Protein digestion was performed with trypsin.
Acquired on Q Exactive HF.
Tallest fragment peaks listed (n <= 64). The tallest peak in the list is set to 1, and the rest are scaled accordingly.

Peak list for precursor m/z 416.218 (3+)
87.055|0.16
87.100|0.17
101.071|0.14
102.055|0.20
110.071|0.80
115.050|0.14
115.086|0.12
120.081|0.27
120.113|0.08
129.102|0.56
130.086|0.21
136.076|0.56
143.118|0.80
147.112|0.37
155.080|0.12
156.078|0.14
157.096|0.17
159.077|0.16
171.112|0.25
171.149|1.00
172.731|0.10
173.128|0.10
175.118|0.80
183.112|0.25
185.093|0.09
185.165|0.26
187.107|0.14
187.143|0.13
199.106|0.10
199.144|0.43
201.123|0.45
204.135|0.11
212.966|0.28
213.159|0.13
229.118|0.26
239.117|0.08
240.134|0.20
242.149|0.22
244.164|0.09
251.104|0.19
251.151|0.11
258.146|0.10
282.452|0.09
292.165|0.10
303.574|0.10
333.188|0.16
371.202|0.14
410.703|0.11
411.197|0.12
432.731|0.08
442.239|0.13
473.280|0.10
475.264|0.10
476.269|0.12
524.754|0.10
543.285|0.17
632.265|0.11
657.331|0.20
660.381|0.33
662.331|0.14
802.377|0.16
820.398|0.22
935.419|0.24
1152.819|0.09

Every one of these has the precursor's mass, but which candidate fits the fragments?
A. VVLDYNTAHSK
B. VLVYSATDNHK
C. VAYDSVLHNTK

A, sequence VVLDYNTAHSK. Matching the b and y ions to the spectrum gives 10 for A, 3 for B and 2 for C.

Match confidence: 99%
Explained peaks: 147.112 [y1], 371.202 [y3], 442.239 [y4], 543.285 [y5], 657.331 [y6], 820.398 [y7], 410.703 [y7^2], 935.419 [y8], 524.754 [y9^2], 199.144 [b2], 129.102 [y1-18], 130.086 [y1-17], 802.377 [y7-18], 171.149 [a2], 87.055 [immonium N], 110.071 [immonium H], 136.076 [immonium Y]